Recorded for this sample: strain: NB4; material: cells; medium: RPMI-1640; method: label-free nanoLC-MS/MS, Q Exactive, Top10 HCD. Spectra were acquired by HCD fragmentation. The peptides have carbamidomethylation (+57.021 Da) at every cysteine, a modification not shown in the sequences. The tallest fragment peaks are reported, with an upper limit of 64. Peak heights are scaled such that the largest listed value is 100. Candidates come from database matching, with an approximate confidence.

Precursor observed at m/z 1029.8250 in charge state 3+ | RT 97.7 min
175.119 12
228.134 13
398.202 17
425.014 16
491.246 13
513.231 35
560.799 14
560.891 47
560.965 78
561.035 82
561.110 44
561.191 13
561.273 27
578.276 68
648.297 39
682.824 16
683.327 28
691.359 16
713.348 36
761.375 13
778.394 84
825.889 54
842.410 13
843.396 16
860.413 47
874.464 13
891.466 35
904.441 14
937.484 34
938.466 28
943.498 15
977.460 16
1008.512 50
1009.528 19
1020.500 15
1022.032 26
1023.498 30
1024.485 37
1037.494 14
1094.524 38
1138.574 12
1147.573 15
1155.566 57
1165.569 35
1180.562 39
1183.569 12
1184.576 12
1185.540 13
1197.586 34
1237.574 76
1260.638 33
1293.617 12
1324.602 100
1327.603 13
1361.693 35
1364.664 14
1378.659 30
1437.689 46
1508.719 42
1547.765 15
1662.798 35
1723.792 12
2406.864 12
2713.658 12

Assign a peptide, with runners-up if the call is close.
PSNVDSLFYAAQASQALSGCEISISNETK
ID confidence: secure, 99%

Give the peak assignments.
- y4+, 491.246
- y5+, 578.276
- y6+, 691.359
- y7+, 778.394
- y8+, 891.466
- y10+, 1180.562
- y11+, 1237.574
- y12+, 1324.602
- y13+, 1437.689
- y14+, 1508.719
- y16+, 1723.792
- b4+, 398.202
- b5+, 513.231
- b7+, 713.348
- b8+, 860.413
- b9+, 1023.498
- b10+, 1094.524
- b11+, 1165.569
- b12+, 1293.617
- b13+, 1364.664
- y7-NH3+, 761.375
- y8-NH3+, 874.464
- y20-NH3++, 1024.485
- b8-H2O+, 842.410
- b8-NH3+, 843.396